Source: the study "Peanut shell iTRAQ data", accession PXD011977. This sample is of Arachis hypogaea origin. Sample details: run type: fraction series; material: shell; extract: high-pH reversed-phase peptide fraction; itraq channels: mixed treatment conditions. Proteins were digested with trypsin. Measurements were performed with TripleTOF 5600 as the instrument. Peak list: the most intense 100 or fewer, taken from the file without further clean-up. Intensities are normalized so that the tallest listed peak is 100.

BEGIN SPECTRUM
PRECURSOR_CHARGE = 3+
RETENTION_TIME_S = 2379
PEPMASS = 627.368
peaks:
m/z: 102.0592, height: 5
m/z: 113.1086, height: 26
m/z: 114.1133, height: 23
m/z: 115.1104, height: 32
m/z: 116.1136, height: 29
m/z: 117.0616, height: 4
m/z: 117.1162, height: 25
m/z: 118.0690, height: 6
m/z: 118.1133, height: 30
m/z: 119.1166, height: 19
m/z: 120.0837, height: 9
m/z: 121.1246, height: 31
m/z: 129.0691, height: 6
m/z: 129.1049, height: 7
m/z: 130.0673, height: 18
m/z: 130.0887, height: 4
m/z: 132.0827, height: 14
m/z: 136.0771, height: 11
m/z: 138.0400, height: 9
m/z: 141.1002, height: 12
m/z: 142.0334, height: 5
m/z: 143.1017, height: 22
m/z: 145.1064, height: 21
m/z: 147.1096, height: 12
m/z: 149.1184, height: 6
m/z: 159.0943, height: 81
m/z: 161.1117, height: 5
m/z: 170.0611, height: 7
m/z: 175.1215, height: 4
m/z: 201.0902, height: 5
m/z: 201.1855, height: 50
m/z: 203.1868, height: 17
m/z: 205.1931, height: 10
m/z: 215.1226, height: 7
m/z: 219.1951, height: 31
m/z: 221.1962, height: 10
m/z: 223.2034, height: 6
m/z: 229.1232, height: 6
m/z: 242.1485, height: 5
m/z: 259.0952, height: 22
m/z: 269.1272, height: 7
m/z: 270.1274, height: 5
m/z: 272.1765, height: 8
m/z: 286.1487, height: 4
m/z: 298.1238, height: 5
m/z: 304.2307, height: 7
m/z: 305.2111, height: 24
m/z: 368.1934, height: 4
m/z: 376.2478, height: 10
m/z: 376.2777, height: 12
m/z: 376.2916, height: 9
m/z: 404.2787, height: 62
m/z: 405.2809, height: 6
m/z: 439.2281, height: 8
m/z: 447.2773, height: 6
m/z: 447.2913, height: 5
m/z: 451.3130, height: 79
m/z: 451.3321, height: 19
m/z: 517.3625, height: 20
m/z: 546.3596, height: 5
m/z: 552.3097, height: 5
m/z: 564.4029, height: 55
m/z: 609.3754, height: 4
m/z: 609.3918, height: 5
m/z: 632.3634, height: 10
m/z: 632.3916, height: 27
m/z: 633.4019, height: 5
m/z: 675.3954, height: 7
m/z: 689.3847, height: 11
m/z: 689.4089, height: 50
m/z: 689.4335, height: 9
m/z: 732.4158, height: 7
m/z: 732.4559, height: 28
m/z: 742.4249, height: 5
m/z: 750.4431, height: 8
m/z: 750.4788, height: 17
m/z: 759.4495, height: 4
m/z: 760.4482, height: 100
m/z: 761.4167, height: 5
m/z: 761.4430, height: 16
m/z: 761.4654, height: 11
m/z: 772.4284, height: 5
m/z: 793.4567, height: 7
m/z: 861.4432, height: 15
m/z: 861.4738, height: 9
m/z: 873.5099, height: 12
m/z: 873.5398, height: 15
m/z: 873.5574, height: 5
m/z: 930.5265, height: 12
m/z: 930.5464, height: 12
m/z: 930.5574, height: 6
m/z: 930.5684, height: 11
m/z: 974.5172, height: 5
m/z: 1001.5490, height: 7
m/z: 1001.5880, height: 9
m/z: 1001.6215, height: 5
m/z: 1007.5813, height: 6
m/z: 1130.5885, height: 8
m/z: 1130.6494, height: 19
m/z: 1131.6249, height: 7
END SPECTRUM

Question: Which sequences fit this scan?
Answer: (itraq8)-VIDGAIGAEWLK(itraq8)
P(correct): 99%

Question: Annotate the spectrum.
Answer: 760.45 b_5; 159.09 imm. W; 451.31 y_1; 404.28 b_1; 564.40 y_2; 689.41 b_4; 115.11 reporter; 118.11 reporter; 116.11 reporter; 732.46 a_5; 632.39 b_3; 113.11 reporter; 117.12 reporter; 305.21 intact tag; 114.11 reporter; 517.36 b_2; 1130.65 b_9; 119.12 reporter; 750.48 y_3; 873.54 b_6; 376.29 a_1; 1001.59 b_8; 1007.58 y_6; 405.28 b_1 13C; 930.56 b_7; 242.15 GAI internal; 742.42 b_5-H2O

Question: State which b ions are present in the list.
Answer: b1, b2, b3, b4, b5, b6, b7, b8 and b9.

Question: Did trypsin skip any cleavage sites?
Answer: Count: 0.